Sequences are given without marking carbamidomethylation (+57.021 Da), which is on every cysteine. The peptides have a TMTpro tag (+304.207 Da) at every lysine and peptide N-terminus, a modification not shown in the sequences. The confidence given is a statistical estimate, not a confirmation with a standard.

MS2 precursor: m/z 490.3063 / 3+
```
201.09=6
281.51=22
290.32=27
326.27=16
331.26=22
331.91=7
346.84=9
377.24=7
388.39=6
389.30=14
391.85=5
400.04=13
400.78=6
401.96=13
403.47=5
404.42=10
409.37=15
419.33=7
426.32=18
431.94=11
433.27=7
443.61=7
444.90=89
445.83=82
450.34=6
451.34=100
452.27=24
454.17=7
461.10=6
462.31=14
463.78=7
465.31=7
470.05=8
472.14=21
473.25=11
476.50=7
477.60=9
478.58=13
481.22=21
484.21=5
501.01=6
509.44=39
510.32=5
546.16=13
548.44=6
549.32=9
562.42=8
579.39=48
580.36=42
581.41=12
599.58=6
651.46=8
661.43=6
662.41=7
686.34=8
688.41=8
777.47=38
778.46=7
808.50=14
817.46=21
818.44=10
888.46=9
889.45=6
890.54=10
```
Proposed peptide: PFLDIQK
Estimated probability: 0.99
Modified residues: only the fixed ones; Calculated mass: 1467.8946 Da; Matched intensity: 31%; Bonds covered: 5 of 6; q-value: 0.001; Source protein: NADH dehydrogenase [ubiquinone] iron-sulfur protein 5 (NDUFS5, O43920); Neutral mass: 1467.897 Da; Order taken from the database: P1-F2
What each peak is: 451.34 -> y1, 579.39 -> y2, 777.47 -> b4, 290.32 -> y2++, 452.27 -> y1 13C, 389.30 -> b4++, 890.54 -> b5, 404.42 -> y4++, 346.84 -> y3++, 549.32 -> b2, 562.42 -> y2-NH3, 778.46 -> b4 13C, 662.41 -> b3, 461.10 -> y5++

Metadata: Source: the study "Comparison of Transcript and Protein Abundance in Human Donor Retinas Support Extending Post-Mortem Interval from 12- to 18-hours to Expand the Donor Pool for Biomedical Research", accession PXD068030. The biological source of the sample is Homo sapiens. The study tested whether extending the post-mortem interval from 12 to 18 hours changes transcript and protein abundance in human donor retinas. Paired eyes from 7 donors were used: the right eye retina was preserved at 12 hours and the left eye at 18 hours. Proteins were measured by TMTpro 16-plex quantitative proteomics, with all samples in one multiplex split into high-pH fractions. Conditions of this sample: material: retina (macular punch inferior to fovea); mixed in multiplex: post-mortem interval 12 h and 18 h, 7 donors; fraction: high pH fraction 34% acetonitrile. Proteolysis: trypsin. Fragmentation was carried out by CID, with Orbitrap Eclipse as the instrument. Low-resolution MS/MS; allow 0.5 m/z on fragment masses.